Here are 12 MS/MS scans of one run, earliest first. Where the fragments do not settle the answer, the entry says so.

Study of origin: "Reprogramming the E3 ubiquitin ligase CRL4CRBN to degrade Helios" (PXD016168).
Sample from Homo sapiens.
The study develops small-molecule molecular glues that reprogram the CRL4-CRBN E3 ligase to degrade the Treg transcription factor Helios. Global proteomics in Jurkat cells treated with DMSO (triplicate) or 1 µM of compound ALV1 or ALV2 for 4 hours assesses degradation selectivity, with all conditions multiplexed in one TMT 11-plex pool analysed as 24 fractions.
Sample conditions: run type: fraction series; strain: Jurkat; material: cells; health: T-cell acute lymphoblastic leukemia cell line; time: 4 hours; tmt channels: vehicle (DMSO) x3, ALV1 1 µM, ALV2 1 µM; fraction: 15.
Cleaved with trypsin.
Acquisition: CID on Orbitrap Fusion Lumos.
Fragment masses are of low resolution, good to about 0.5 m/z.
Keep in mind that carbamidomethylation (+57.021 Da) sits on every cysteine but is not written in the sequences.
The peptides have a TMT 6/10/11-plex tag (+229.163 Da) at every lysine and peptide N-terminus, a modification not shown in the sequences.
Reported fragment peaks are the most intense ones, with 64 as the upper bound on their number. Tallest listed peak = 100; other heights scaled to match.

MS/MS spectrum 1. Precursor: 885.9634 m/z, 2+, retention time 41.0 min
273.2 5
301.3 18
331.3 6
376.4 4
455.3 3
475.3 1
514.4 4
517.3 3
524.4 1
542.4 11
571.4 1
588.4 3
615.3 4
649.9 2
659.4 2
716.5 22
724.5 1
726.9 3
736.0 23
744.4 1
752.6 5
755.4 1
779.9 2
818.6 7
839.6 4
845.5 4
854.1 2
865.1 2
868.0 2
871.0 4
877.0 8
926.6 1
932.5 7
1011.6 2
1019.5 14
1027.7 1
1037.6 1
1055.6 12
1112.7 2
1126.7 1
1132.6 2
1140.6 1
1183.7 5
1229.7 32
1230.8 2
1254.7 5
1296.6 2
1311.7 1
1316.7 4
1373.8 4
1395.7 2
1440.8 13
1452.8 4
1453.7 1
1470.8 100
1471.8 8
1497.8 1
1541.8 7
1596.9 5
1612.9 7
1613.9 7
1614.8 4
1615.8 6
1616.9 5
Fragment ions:
331.3 y3 +GVR
517.3 y5 +GE
588.4 y6 +A
659.4 y7 +A
716.5 y8 +G
845.5 y9 +E
932.5 y10 +S
1019.5 y11 +S
1132.6 y12 +L
1229.7 y13 +P
615.3 y13++
1316.7 y14 +S
1373.8 y15 +G
1470.8 y16 +P
736.0 y16++
301.3 b1 +A
455.3 b3 +PG
542.4 b4 +S
752.6 b6 +PL
839.6 b7 +S
926.6 b8 +S
1055.6 b9 +E
1112.7 b10 +G
1183.7 b11 +A
1254.7 b12 +A
1311.7 b13 +G
1440.8 b14 +E
1497.8 b15 +G
1596.9 b16 +V
1452.8 y16-H2O
726.9 y16-H2O++
524.4 b4-H2O
1037.6 b9-H2O
273.2 a1
514.4 a4
877.0 parent-H2O++
1230.8 y13 iso1
1471.8 y16 iso1
Candidate sequences:
1) APGSPLSSEGAAGEGVR - 99%
Precursor error: +0.7 ppm
Matched intensity: 82%
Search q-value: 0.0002
Protein's organism: Homo sapiens
Order not fixed by the main ion series: none

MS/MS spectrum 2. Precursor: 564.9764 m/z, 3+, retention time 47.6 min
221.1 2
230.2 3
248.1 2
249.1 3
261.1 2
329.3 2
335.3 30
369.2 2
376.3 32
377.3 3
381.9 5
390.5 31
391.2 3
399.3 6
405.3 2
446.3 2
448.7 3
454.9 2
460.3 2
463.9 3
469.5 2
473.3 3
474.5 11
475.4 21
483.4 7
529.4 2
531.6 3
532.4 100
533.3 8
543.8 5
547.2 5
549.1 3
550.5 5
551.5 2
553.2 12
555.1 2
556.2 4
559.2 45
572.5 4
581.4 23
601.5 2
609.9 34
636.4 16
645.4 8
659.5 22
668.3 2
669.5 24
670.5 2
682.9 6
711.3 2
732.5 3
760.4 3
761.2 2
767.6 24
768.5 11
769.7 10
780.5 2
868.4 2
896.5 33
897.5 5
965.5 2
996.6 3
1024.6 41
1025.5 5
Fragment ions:
376.3 y1 +K
475.4 y2 +V
532.4 y3 +G
669.5 y4 +H
335.3 y4++
399.3 y5++ +Q
463.9 y6++ +E
529.4 y7++ +M
682.9 y10++ +GSY
329.3 b1 +V
473.3 b3 +GS
636.4 b4 +Y
767.6 b5 +M
896.5 b6 +E
1024.6 b7 +Q
581.4 b8++ +H
609.9 b9++ +G
659.5 b10++ +V
559.2 parent-H2O+++
377.3 y1 iso1
533.3 y3 iso1
670.5 y4 iso1
768.5 b5 iso1
897.5 b6 iso1
1025.5 b7 iso1
Candidate sequences:
1) VGSYMEQHGVK - 99%
Precursor error: +0.2 ppm
Matched intensity: 75%
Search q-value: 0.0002
Protein's organism: Homo sapiens
Order not fixed by the main ion series: G2-S3

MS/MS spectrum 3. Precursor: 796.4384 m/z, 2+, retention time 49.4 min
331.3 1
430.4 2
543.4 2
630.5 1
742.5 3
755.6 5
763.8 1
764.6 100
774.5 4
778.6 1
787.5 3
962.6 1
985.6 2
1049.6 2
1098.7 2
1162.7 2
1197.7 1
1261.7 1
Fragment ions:
962.6 y9
1049.6 y10 +S
1261.7 y12 +VL
331.3 b1 +T
543.4 b3 +VL
630.5 b4 +S
774.5 b6 +GS
787.5 parent-H2O++
Candidate sequences:
1) TVLSGSIM(ox)QGTPR - 90%
Precursor error: +1.3 ppm
Matched intensity: 12%
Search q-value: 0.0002
Protein's organism: Homo sapiens
Order not fixed by the main ion series: V2-L3, G5-S6, I7-R13

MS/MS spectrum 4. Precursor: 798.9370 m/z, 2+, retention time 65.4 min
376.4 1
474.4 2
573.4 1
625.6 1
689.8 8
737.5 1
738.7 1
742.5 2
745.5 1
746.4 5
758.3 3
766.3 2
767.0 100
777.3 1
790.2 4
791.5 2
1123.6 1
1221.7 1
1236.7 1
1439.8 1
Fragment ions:
376.4 y1 +K
474.4 b2 +MI
573.4 b3 +V
1221.7 b8
790.2 parent-H2O++
Candidate sequences:
1) MIVCNQVM(ox)K - 90%
Precursor error: -0.5 ppm
Matched intensity: 7%
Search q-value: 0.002
Protein's organism: Homo sapiens
Order not fixed by the main ion series: M1-I2, C4-M8

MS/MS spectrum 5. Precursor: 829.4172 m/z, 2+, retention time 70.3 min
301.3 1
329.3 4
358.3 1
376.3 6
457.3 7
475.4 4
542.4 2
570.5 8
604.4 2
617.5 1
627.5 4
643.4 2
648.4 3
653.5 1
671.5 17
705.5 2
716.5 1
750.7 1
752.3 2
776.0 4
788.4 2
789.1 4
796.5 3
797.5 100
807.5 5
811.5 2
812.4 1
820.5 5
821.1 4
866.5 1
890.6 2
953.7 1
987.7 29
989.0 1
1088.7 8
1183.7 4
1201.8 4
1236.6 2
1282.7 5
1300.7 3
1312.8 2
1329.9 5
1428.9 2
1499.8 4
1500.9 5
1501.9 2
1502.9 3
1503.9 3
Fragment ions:
376.3 y1 +K
1300.7 y8
627.5 b3-H2O
820.5 parent-H2O++
Candidate sequences:
1) QTWM(ox)NNMMK - 50%
2) QTWMNNM(ox)MK - 25%
3) QTWMNNMM(ox)K - 15%
Same sequence; the site is what is uncertain.
Protein's organism: Homo sapiens

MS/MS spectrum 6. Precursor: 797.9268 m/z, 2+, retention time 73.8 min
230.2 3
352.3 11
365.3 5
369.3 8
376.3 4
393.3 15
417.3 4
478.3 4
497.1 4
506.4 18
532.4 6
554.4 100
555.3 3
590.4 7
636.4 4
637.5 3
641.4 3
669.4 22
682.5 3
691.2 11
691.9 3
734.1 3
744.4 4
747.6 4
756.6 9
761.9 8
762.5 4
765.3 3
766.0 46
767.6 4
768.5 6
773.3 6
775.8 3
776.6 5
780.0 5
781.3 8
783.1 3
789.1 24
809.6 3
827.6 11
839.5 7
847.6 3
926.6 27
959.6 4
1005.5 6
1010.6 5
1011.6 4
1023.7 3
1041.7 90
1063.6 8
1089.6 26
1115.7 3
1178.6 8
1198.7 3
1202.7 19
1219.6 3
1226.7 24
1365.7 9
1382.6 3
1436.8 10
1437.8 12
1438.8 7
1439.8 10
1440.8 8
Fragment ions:
369.3 y3 +PPR
554.4 y5 +GQ
768.5 y7 +VD
839.5 y8 +A
1089.6 y10 +YS
1202.7 y11 +L
393.3 b1 +Y
506.4 b2 +L
756.6 b4 +YS
827.6 b5 +A
1041.7 b7 +VD
1226.7 b9 +GQ
352.3 y3-NH3
809.6 b5-H2O
1023.7 b7-H2O
365.3 a1
478.3 a2
1198.7 a9
669.4 y6 or b3
926.6 y9 or b6
789.1 parent-H2O++
555.3 y5 iso1
Candidate sequences:
1) YLYSAVDGQPPR - 99%
Precursor error: +2.3 ppm
Matched intensity: 62%
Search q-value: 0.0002
Protein's organism: Homo sapiens
Order not fixed by the main ion series: Y3-S4, V6-D7, G8-Q9, P10-R12

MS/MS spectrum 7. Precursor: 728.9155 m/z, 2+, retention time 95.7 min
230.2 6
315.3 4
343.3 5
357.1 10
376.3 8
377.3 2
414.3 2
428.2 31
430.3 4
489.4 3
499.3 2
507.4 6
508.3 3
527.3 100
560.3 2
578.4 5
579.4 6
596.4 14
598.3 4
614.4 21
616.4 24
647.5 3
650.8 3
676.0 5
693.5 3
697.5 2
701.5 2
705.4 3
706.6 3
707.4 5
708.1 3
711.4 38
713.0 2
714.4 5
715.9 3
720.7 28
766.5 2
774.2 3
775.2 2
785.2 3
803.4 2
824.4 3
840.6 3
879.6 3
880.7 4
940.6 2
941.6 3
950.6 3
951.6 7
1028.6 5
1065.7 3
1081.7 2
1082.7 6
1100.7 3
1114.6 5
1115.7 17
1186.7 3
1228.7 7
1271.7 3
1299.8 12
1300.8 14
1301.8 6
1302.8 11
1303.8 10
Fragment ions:
376.3 y1 +K
507.4 y2 +M
578.4 y3 +A
940.6 y6 +TNF
1114.6 y8 +SS
343.3 b1 +L
430.3 b2 +S
879.6 b6
950.6 b7 +A
1081.7 b8 +M
560.3 y3-H2O
499.3 b3-H2O
714.4 b5-H2O
315.3 a1
377.3 y1 iso1
Candidate sequences:
1) LSSTNFAMK - 90%
Precursor error: +0.2 ppm
Matched intensity: 12%
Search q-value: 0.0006
Order not fixed by the main ion series: T4-F6

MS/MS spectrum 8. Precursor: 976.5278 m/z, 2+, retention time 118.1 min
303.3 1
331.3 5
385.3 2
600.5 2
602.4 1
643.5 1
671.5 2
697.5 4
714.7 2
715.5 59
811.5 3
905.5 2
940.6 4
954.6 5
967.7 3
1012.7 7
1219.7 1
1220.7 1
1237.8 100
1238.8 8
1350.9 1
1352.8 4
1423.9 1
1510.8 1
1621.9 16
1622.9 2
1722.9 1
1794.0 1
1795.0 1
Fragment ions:
602.4 y5
715.5 y6 +L
1012.7 y9 +PSL
1237.8 y11 +PQ
1352.8 y12 +D
1423.9 y13 +A
1621.9 y15 +PT
331.3 b1 +T
600.5 b4 +PTA
940.6 b7 +DPQ
1350.9 b11
1510.8 b12 +C
303.3 a1
967.7 parent-H2O++
1238.8 y11 iso1
1622.9 y15 iso1
Candidate sequences:
1) TPTADPQPSLLCGPLR - 99%
Precursor error: +0.5 ppm
Matched intensity: 89%
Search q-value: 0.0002
Protein's organism: Homo sapiens
Order not fixed by the main ion series: P2-T3, P6-Q7, P8-L10, G13-R16

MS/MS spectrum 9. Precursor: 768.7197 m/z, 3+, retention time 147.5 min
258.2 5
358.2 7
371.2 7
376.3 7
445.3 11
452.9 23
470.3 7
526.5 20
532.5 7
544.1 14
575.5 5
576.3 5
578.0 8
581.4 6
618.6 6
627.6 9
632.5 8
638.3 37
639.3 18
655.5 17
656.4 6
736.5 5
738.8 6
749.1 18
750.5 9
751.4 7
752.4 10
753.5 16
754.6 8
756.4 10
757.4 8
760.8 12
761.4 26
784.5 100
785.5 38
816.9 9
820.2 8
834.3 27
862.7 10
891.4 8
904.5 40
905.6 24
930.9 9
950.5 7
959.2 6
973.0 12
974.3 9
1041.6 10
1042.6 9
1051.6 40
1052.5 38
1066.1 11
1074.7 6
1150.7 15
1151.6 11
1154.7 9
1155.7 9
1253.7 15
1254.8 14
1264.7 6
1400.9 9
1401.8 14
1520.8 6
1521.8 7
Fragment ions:
581.4 y4
638.3 y5 +G
904.5 y7 +HE
452.9 y7++
1051.6 y8 +F
526.5 y8++
1150.7 y9 +V
632.5 y10++ +L
1520.8 y12 +PC
930.9 y15++ +PLE
974.3 y16++ +S
358.2 b1 +Q
445.3 b2 +S
655.5 b4 +PL
784.5 b5 +E
1041.6 b7 +PC
1154.7 b8 +L
578.0 b8++
1253.7 b9 +V
627.6 b9++
1400.9 b10 +F
834.3 b12++ +HE
862.7 b13++ +G
750.5 y6-NH3
618.6 b9-H2O++
639.3 y5 iso1
656.4 b4 iso1
785.5 b5 iso1
905.6 y7 iso1
1151.6 y9 iso1
1254.8 b9 iso1
Candidate sequences:
1) QSPLEPCLVFHEGGYWR - 99%
Precursor error: +0.5 ppm
Matched intensity: 63%
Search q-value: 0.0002
Protein's organism: Homo sapiens
Order not fixed by the main ion series: P3-L4, P6-C7, H11-E12, G14-R17

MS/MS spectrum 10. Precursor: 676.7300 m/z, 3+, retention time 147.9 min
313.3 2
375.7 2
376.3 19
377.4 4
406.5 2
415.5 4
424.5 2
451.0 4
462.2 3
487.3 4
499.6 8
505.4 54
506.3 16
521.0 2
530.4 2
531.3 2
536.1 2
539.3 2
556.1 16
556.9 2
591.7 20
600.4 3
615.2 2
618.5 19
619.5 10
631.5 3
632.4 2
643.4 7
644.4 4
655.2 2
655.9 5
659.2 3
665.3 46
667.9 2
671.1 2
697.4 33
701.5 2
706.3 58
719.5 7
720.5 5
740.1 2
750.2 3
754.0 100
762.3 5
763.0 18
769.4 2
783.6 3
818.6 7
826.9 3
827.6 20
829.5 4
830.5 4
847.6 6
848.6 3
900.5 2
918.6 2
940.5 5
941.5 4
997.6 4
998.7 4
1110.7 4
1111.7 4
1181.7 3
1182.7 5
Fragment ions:
376.3 y1 +K
505.4 y2 +E
618.5 y3 +L
719.5 y4 +T
847.6 y5 +Q
918.6 y6 +A
643.4 b4
827.6 b6 +PS
940.5 b7 +I
997.6 b8 +G
499.6 b8++
1110.7 b9 +L
556.1 b9++
1181.7 b10 +A
591.7 b10++
706.3 b12++ +QT
600.4 y3-H2O
701.5 y4-H2O
829.5 y5-H2O
377.4 y1 iso1
506.3 y2 iso1
619.5 y3 iso1
848.6 y5 iso1
Candidate sequences:
1) LGDQPSIGLAQTLEK - 99%
Precursor error: +0.7 ppm
Matched intensity: 49%
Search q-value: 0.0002
Protein's organism: Homo sapiens
Order not fixed by the main ion series: L1-Q4, P5-S6

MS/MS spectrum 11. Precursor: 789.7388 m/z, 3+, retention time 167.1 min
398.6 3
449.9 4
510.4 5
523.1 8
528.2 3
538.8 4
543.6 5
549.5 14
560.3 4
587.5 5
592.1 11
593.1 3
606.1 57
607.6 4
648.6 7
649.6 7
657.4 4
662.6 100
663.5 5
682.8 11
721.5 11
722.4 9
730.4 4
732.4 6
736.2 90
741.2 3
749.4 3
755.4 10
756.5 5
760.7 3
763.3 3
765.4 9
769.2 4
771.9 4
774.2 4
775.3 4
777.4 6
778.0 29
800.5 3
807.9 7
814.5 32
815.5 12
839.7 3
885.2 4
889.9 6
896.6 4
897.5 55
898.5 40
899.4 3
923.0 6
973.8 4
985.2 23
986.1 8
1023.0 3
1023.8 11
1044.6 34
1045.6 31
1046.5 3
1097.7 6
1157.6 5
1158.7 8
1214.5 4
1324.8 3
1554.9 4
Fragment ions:
800.5 y6
897.5 y7 +P
1044.6 y8 +F
1157.6 y9 +L
777.4 y13++
814.5 b5
1097.7 b8 +PEG
549.5 b8++
606.1 b9++ +L
662.6 b10++ +L
736.2 b11++ +F
815.5 b5 iso1
898.5 y7 iso1
Candidate sequences:
1) HSCTVPEGLLFPAEYYVR - 90%
Precursor error: +0.6 ppm
Matched intensity: 57%
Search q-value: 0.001
Protein's organism: Homo sapiens
Order not fixed by the main ion series: H1-V5, P6-G8, A13-R18

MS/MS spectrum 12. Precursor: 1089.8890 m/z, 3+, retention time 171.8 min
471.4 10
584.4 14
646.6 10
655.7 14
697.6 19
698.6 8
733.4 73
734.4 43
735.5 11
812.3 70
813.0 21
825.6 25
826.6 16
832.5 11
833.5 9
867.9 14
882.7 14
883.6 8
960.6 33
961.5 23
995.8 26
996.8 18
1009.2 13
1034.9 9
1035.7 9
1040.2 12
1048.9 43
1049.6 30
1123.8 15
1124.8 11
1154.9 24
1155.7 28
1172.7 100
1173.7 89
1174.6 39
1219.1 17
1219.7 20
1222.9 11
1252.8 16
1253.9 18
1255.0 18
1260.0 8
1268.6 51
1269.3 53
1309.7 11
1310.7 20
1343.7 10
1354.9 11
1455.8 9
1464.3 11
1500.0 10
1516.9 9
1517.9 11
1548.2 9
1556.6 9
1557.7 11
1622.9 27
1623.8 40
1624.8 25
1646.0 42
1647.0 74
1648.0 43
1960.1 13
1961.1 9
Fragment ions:
733.4 y6
832.5 y7 +V
960.6 y8 +Q
1172.7 y10 +PD
1309.7 y11 +H
1622.9 y14 +PSE
812.3 y14++
471.4 b2 +IQ
584.4 b3 +I
697.6 b4 +L
825.6 b5 +Q
882.7 b6 +G
995.8 b7 +L
1123.8 b8 +Q
1252.8 b9 +E
1516.9 b11 +TY
1646.0 b12 +E
1048.9 b16++
1154.9 b18++ +PD
1219.1 b19++ +Q
1268.6 b20++ +V
1155.7 y10-NH3
1500.0 b11-NH3
698.6 b4 iso1
734.4 y6 iso1
826.6 b5 iso1
883.6 b6 iso1
961.5 y8 iso1
996.8 b7 iso1
1124.8 b8 iso1
1173.7 y10 iso1
Candidate sequences:
1) IQILQGLQETYEPSEHPDQVPCSLTR - 99%
Precursor error: +0.2 ppm
Matched intensity: 59%
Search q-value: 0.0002
Protein's organism: Homo sapiens
Order not fixed by the main ion series: I1-Q2, T10-Y11, P13-E15, P17-D18, P21-R26